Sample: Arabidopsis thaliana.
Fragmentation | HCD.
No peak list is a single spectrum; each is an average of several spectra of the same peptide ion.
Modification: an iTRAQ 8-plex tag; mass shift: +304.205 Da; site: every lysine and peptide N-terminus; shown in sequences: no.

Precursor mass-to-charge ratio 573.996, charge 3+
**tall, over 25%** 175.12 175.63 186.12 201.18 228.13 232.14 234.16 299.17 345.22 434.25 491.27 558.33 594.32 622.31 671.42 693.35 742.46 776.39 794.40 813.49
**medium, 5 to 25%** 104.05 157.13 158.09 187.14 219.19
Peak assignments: imm. M 104.05 | y1-NH3+ 158.09 | y1+ 175.12 | LN internal 228.13 | y2+ 232.14 | ALN internal 299.17 | y3+ 345.22 | b1+ 434.25 | b2+ 491.27 | y5+ 558.33 | a3+ 594.32 | b3+ 622.31 | y6+ 671.42 | b4+ 693.35 | y7+ 742.46 | b5-H2O+ 776.39 | b5+ 794.40 | y8+ 813.49
Best hit: EGMATLAALNVLGR [0.99]
Elemental formula: C67[13C]7H130N21[15N]O22S
Calculated mass: 1718.9656 Da
Matched intensity: 79%
Bond coverage: 12 of 13
Taxon: Arabidopsis thaliana
Residues the ladder does not order: N10-V11